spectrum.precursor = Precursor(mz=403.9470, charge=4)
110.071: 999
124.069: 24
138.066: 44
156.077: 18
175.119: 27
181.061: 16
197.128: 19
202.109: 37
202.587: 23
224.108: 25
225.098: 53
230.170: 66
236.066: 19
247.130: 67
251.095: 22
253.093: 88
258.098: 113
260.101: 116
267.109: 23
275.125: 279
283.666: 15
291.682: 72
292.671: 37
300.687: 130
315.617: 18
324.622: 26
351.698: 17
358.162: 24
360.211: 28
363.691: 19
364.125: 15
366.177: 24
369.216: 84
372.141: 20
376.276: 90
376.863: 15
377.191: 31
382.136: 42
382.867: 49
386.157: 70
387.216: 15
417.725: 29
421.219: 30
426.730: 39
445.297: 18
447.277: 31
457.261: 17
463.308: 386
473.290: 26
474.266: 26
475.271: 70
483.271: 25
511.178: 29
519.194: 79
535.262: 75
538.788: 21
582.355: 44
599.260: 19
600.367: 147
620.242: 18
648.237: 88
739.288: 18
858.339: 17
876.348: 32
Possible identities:
#1 HHEDEIDHHSK(+229.16) 99%
Modifications: a TMT 6/10/11-plex tag on K11; Precursor error: -0.2 ppm; Bonds covered: 9 of 10; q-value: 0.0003; Protein match: ATPase inhibitor, mitochondrial (Atp5if1, O35143); Measured neutral mass: 1611.759 Da
Fragment annotation:
376.276: y1
463.308: y2
600.367: y3
300.687: y3++
369.216: y4++
426.730: y5++
483.271: y6++
275.125: b2
138.066: b2++
202.587: b3++
519.194: b4
260.101: b4++
648.237: b5
324.622: b5++
876.348: b7
445.297: y2-H2O
582.355: y3-H2O
291.682: y3-H2O++
360.211: y4-H2O++
417.725: y5-H2O++
474.266: y6-H2O++
538.788: y7-H2O++
386.157: b3-H2O
251.095: b4-H2O++
315.617: b5-H2O++
858.339: b7-H2O
247.130: a2
620.242: a5
225.098: internal-HS
253.093: internal-DH
267.109: internal-HE
358.162: internal-DEI
364.125: internal-HED-H2O
366.177: internal-IDH
382.136: internal-HED
511.178: internal-HEDE
110.071: immonium H
230.170: cleaved tag

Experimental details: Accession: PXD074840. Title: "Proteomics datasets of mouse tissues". Sample origin: Mus musculus. Conditions of this sample: strain: C57BL/6N; sex: male and female mixed in TMT set. enzyme=trypsin. The measurements used Orbitrap Exploris 240 as the mass spectrometer and HCD for fragmentation.